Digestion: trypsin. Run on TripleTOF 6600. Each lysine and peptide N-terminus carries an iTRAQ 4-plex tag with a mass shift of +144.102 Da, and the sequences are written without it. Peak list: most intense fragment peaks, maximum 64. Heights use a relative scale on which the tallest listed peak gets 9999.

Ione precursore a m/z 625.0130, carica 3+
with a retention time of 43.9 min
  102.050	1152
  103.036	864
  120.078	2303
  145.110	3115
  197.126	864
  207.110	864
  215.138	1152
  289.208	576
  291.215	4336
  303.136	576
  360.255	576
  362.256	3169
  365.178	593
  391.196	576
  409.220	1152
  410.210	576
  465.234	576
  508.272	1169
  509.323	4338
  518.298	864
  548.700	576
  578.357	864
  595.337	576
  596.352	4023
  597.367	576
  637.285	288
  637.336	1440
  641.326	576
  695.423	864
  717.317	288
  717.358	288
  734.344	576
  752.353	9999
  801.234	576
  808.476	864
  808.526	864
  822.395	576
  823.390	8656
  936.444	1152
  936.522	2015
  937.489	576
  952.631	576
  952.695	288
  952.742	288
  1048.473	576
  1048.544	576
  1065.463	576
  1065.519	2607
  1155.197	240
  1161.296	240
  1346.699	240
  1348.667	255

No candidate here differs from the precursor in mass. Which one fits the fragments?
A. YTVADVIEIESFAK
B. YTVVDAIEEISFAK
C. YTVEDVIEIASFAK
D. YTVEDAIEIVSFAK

Final answer: D, YTVEDAIEIVSFAK. b and y ions with a match: 6 for A, 6 for B, 8 for C and 12 for D.

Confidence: very high, 99%
Ion assignments: 145.110 whole tag | 291.215 y_1 | 362.256 y_2 | 391.196 b_2-H2O | 409.220 b_2 | 508.272 b_3 | 509.323 y_3 | 578.357 y_4-H2O | 596.352 y_4 | 637.336 b_4 | 695.423 y_5 | 734.344 b_5-H2O | 752.353 b_5 | 808.526 y_6 | 823.390 b_6 | 1065.519 b_8 | 1346.699 b_11-H2O | 1348.667 y_11-NH3